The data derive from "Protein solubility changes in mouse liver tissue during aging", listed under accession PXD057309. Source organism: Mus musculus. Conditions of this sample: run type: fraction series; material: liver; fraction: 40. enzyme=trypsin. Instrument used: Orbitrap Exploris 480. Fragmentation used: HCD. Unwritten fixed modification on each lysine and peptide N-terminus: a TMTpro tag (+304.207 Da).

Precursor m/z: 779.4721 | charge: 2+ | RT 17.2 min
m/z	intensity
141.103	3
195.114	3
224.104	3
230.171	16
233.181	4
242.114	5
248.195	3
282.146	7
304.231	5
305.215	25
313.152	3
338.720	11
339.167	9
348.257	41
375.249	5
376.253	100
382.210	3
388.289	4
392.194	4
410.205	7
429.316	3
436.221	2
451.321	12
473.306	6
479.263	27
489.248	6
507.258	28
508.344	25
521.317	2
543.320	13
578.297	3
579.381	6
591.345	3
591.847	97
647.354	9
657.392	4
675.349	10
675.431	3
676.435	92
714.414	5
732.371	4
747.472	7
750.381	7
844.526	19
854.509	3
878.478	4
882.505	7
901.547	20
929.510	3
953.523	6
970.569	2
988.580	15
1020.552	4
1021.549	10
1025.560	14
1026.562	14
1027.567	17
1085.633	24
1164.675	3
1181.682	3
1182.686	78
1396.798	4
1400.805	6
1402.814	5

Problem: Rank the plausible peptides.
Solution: APPSGPAPAGK
Confidence in the match: 99%

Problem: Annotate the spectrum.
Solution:
- 451.321: y1+
- 508.344: y2+
- 579.381: y3+
- 676.435: y4+
- 747.472: y5+
- 844.526: y6+
- 901.547: y7+
- 988.580: y8+
- 1085.633: y9+
- 543.320: y9++
- 1182.686: y10+
- 591.847: y10++
- 376.253: b1+
- 473.306: b2+
- 657.392: b4+
- 714.414: b5+
- 882.505: b7+
- 970.569: y8-H2O+
- 1164.675: y10-H2O+
- 348.257: a1+
- 854.509: a7+
- 195.114: internal-PP
- 224.104: internal-PSG-H2O
- 242.114: internal-PSG
- 282.146: internal-PPS
- 313.152: internal-SGPA
- 339.167: internal-PPSG
- 410.205: internal-PSGPA
- 436.221: internal-PPSGP
- 507.258: internal-PPSGPA
- 305.215: tag ion